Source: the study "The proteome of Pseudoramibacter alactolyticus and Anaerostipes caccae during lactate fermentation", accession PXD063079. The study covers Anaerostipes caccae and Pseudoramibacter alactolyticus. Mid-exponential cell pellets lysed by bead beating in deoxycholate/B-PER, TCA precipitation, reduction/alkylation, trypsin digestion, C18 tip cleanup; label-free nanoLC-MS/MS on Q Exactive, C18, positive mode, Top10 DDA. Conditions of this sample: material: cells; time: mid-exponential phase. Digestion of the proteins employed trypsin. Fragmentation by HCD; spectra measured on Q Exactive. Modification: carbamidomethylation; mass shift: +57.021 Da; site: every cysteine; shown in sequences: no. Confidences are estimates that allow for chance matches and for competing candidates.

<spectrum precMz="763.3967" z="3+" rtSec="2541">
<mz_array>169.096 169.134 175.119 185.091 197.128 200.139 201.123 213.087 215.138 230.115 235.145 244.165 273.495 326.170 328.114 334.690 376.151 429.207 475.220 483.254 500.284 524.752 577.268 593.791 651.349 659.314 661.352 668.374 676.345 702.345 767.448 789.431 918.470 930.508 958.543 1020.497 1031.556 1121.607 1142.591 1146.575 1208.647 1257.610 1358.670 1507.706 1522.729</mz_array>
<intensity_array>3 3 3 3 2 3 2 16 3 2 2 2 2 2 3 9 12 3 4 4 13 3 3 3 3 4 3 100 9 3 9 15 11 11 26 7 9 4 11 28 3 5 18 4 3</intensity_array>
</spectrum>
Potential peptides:
* KGNYNVIEIDPDYVPAPVER | highly likely, 90%
Theoretical neutral mass: 2287.1485 Da | Share of listed intensity explained: 80% | Backbone bonds with an ion: 11 of 19 | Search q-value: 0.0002 | Protein: AICARFT/IMPCHase bienzyme (ANACAC_02685, B0MGH2) | Location: 159-178 | Order taken from the database: K1-N5, P11-D12, P15-A16, P17-E19
Labelled peaks: 169.096 b2-NH3+; 169.134 VP-CO internal; 175.119 y1+; 185.091 DP-CO internal; 197.128 VP internal; 213.087 DP internal; 326.170 IDP internal; 328.114 DPD internal; 334.690 y6++; 376.151 PDY internal; 475.220 PDYV internal; 483.254 y4-NH3+; 500.284 y4+; 577.268 b5+; 651.349 y6-NH3+; 659.314 b6-NH3+; 668.374 y6+; 676.345 b6+; 767.448 y7+; 789.431 b7+; 918.470 b8+; 930.508 y8+; 1031.556 b9+; 1142.591 y10+; 1146.575 b10+; 1257.610 y11+; 1358.670 b12+